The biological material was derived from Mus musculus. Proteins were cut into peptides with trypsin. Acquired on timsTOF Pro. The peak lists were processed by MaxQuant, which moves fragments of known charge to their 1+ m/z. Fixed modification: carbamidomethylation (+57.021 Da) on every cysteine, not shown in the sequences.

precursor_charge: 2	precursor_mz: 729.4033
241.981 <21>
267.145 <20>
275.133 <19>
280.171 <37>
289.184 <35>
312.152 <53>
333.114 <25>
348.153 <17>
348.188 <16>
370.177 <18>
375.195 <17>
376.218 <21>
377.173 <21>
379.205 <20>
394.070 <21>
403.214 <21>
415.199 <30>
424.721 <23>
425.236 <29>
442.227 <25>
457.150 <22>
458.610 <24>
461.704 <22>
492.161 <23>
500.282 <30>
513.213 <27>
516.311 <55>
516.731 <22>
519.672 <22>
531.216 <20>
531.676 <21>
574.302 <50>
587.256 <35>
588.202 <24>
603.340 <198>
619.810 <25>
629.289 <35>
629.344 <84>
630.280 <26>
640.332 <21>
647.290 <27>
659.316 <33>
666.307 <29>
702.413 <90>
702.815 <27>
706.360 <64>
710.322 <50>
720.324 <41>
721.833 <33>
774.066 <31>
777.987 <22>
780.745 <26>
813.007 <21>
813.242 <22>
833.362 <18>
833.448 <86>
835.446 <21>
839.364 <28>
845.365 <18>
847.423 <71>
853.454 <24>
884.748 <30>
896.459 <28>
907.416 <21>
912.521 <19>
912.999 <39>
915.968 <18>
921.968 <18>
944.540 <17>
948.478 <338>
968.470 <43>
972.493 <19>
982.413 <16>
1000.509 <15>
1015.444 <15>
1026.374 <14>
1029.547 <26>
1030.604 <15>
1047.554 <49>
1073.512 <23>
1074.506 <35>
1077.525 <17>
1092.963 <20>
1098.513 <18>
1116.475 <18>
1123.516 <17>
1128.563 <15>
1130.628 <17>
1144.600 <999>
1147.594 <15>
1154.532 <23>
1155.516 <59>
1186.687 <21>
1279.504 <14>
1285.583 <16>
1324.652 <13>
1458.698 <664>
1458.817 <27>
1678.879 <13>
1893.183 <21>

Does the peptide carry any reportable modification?
No reportable modification.

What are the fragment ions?
289.184 -> y(3)+, 312.152 -> PVD internal, 425.236 -> IPVD internal, 516.311 -> y(5)+, 603.340 -> y(6)+, 629.289 -> PVDMVS internal, 629.344 -> y(12)++, 702.413 -> y(7)+, 833.448 -> y(8)+, 948.478 -> y(9)+, 1029.547 -> y(10)-H2O+, 1047.554 -> y(10)+, 1144.600 -> y(11)+

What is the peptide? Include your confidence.
ISIPVDMVSINAAK 99%

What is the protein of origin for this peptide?
Nebulin (Neb, A0A571BF58), residues 4539 to 4552.

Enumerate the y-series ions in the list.
y3, y5, y6, y7, y8, y9, y10, y11 and y12.

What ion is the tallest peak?
m/z 1144.600 represents y(11)+, namely the last 11 residues (PVDMVSINAAK), charge 1+.

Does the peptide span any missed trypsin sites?
The peptide contains none.